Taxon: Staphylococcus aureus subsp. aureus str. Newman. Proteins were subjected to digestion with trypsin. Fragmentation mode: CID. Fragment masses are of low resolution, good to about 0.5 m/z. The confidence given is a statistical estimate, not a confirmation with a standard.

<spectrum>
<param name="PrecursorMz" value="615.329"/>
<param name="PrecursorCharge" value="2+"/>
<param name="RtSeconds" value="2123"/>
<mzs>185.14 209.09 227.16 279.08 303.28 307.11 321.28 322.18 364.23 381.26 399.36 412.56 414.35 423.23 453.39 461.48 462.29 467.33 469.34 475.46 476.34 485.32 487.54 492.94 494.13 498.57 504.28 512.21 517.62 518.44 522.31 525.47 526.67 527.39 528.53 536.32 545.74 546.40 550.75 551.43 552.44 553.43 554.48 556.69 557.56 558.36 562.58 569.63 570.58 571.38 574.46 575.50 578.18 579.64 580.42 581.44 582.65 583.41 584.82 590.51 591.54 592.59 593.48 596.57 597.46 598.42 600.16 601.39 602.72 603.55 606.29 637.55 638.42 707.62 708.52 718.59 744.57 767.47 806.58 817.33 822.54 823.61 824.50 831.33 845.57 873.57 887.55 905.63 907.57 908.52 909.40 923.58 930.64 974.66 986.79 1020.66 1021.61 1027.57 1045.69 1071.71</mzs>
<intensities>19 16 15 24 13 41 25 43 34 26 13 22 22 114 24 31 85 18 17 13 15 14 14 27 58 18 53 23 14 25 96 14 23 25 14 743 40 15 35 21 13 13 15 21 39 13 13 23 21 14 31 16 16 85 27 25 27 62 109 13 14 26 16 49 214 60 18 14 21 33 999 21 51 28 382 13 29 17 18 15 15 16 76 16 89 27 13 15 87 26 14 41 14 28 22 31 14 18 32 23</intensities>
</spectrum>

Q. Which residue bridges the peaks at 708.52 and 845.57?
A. gap=137.05; residue=histidine (H); residue mass=137.06

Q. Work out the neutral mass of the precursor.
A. First m/z − 1.00728, then × 2: 1228.643 Da.

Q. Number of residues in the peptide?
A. Residues: 11.

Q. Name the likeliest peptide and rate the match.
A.
- ASPEHPVLVDR(+10.01) | firm

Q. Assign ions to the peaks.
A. y3-18 (381.26) | y7^2+ (423.23) | b5-18 (504.28) | b5 (522.31) | y9^2+ (536.32) | y10^2+ (579.64) | precursor-18^2+ (606.29) | y6 (708.52) | y7 (845.57) | y8 (974.66) | b10 (1045.69) | y9 (1071.71)

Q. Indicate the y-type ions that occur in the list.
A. y6, y7, y8, y9 and y10.

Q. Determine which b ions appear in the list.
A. b5 and b10.

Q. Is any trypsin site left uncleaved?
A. No site was missed.